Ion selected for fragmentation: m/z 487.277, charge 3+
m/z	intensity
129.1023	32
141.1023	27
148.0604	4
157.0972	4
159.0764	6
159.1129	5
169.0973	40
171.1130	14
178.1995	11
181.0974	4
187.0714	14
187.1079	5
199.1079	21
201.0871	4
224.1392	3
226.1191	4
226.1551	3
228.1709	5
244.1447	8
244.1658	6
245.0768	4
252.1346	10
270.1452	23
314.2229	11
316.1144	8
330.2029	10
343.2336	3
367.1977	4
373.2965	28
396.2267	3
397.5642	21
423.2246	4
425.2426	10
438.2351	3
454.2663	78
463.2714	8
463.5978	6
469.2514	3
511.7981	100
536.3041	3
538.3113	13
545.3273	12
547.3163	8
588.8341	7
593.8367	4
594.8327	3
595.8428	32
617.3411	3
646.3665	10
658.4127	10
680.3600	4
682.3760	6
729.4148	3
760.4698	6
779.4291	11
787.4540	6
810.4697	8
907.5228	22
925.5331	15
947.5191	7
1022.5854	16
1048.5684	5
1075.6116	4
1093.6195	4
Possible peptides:
  APTPAPPVEKEVKP [99%]
Molecular formula: C67H110N16O20 | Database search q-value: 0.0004 | Protein's organism: Physcomitrium patens | Neutral mass: 1458.809 Da | Residues whose order the peaks leave open: P7-V8, E9-E11, K13-P14
Labelled peaks:
  511.7981 y9++
  454.2663 y4-H2O+
  169.0973 b2+
  595.8428 y11++
  141.1023 a2+
  270.1452 b3+
  907.5228 y8-H2O+
  199.1079 internal PT
  397.5642 y11+++
  1022.5854 y9+
  925.5331 y8+
  171.1130 internal PT-CO
  538.3113 y10-H2O++
  646.3665 y12++
  252.1346 b3-H2O+
  547.3163 y10++
  810.4697 y7-H2O+
  463.2714 y8++
  463.5978 y13+++
  682.3760 internal PVEKEV
  244.1658 y2+
  228.1709 internal VK
  367.1977 b4+
  680.3600 internal PPVEKE
  423.2246 internal PPVE
  181.0974 internal PT-H2O
  1093.6195 y10+
  1075.6116 y10-H2O+
  343.2336 y3+
  438.2351 b5+
  729.4148 y6+
  226.1551 y2-H2O+

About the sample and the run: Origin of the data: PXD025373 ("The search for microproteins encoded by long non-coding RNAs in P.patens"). Taxonomy: Physcomitrium patens. Conditions of this sample: material: gametophore; extract: endogenous peptides. Keep in mind that nobody digested this sample with a protease before measuring it. Instrument: Q Exactive HF, HCD.